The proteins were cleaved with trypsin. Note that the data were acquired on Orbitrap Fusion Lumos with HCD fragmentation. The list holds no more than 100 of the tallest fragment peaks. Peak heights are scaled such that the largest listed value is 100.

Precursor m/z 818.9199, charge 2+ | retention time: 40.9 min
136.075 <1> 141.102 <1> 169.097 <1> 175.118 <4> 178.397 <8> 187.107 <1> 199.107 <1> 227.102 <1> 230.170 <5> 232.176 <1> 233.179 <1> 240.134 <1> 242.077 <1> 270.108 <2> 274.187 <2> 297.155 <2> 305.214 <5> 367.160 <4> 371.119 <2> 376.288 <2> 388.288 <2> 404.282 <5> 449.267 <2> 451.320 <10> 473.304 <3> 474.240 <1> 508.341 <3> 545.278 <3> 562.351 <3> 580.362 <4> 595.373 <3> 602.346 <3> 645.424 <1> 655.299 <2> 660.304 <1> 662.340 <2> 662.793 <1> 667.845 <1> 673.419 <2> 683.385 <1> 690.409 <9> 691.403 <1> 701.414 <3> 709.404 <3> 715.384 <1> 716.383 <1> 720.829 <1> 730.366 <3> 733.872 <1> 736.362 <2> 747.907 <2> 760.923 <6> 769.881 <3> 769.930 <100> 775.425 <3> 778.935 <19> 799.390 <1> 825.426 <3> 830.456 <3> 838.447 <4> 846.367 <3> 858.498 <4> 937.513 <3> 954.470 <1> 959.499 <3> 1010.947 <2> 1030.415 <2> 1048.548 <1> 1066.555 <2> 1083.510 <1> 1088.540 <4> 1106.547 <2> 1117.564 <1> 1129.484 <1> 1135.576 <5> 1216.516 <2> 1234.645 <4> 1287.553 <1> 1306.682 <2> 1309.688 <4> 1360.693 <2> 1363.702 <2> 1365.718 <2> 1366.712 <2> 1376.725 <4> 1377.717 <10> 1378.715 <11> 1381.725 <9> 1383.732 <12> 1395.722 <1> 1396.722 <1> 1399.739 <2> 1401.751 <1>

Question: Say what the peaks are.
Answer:
y1 +K(tmtpro): 451.320
y2 +E: 580.362
y3 +E: 709.404
y4 +E: 838.447
y5 +V: 937.513
y6 +E: 1066.555
b1 +(tmtpro)-V: 404.282
b4 +S(ph)EV: 799.390
y2-H2O: 562.351
y6-H2O: 1048.548
y7-H3PO4: 1135.576
b2-H3PO4: 473.304
b3-H3PO4: 602.346
b4-H3PO4: 701.414
b5-H3PO4: 830.456
b6-H3PO4: 959.499
b7-H3PO4: 1088.540
a1: 376.288
prec-H3PO4^2: 769.930
cleaved tag: 305.214

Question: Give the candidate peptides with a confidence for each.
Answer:
#1 (tmtpro)-VS(ph)EVEEEK(tmtpro) - firm

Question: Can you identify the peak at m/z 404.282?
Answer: Peak m/z 404.282 -> b1: the first residue (V), charge 1+.

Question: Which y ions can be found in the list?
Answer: y1, y2, y3, y4, y5 and y6.